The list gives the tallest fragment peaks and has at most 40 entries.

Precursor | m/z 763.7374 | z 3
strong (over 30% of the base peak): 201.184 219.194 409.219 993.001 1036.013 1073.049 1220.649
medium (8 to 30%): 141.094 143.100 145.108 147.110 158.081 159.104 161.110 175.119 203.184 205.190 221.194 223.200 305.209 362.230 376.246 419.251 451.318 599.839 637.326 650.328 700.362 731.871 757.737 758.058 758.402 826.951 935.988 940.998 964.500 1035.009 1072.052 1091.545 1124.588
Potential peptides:
1. (+304.21)-GGPQGGAFDK(+304.21)EIDYAR (confidence 90%)
Mods: an iTRAQ 8-plex tag on the N-terminus and an iTRAQ 8-plex tag on K10 | Calculated monoisotopic mass: 2288.2011 Da | Mass error: -4.7 ppm | Explained intensity: 29% | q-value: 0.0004 | Source protein: peptidylprolyl isomerase (PTTT1_LOCUS14884, A0A8J9S3Z4)
Identified fragments:
- 175.119: y1
- 409.219: y3
- 637.326: y5
- 599.839: y7^2
- 935.988: y14^2
- 964.500: y15^2
- 362.230: b1
- 419.251: b2
- 758.402: b6
- 1091.545: b9
- 826.951: b11^2
- 940.998: b13^2
- 757.737: precursor-H2O^3
- 758.058: precursor-NH3^3

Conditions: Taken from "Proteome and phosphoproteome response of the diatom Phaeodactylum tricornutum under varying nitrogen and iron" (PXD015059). The sample derives from Phaeodactylum tricornutum. Recorded for this sample: material: cells. Enzyme: trypsin. Spectrometer: LTQ Orbitrap Velos.